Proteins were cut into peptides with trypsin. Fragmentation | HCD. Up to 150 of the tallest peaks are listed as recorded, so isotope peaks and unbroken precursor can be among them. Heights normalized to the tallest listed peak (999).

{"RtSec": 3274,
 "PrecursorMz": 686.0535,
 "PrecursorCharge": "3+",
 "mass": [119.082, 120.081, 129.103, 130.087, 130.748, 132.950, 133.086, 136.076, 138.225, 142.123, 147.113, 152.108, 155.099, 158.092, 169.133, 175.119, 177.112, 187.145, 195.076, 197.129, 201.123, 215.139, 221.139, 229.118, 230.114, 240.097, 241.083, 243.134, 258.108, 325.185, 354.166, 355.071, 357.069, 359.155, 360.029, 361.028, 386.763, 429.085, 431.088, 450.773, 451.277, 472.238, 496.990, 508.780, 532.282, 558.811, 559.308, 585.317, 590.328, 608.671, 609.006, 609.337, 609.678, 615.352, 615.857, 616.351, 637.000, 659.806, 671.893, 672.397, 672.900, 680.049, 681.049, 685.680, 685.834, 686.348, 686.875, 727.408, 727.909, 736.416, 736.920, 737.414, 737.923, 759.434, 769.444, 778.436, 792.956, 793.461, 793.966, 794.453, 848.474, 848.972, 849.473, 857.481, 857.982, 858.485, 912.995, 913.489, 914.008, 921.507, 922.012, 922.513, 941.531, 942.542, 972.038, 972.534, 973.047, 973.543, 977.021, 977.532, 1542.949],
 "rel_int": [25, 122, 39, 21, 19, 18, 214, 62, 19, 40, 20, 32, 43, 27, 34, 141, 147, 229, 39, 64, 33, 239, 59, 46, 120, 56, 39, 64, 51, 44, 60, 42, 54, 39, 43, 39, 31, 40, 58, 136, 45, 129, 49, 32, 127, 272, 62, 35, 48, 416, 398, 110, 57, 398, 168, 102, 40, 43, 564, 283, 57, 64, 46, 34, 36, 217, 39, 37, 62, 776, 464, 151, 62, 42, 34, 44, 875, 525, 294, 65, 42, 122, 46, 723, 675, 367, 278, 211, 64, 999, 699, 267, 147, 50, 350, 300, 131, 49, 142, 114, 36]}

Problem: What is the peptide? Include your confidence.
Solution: LTQELEILTDRLQ(deam)LTLR (90%)

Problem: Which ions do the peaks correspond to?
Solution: 921.51 (y15(2+)); 792.96 (y13(2+)); 736.42 (y12(2+)); 857.48 (y14(2+)); 922.01 (y15(2+) iso1); 857.98 (y14(2+) iso1); 671.89 (y11(2+)); 793.46 (y13(2+) iso1); 736.92 (y12(2+) iso1); 615.35 (y10(2+)); 858.49 (y14(2+) iso2); 972.04 (y16(2+)); 972.53 (y16(2+) iso1); 793.97 (y13(2+) iso2); 672.40 (y11(2+) iso1); 913.00 (y15-17(2+)); 558.81 (y9(2+)); 922.51 (y15(2+) iso2); 215.14 (b2); 187.15 (a2); 913.49 (y15-17(2+) iso1); 615.86 (y10(2+) iso1); 941.53 (b16(2+)); 175.12 (y1); 450.77 (y7(2+)); 472.24 (b4); 848.97 (y14-17(2+)); 197.13 (b2-18); 680.05 (p-18(3+)); 727.91 (y12-17(2+)); 559.31 (y9(2+) iso1); 672.90 (y11(2+) iso2); 849.47 (y14-17(2+) iso1); 451.28 (y7(2+) iso1); 325.19 (b3-18); 848.47 (y14-18(2+)); 359.16 (internal TQE); 727.41 (y12-18(2+)); 585.32 (b5); 158.09 (y1-17)

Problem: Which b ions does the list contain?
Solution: b2, b4, b5 and b16.

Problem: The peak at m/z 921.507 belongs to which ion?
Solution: The signal at m/z 921.507 is annotated y15(2+): the last 15 residues (QELEILTDRLQLTLR), charge 2+.

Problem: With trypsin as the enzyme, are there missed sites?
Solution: 1, C-terminal to R11.

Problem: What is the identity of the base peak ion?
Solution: The signal at m/z 921.507 corresponds to y15(2+), namely the last 15 residues (QELEILTDRLQLTLR), charge 2+.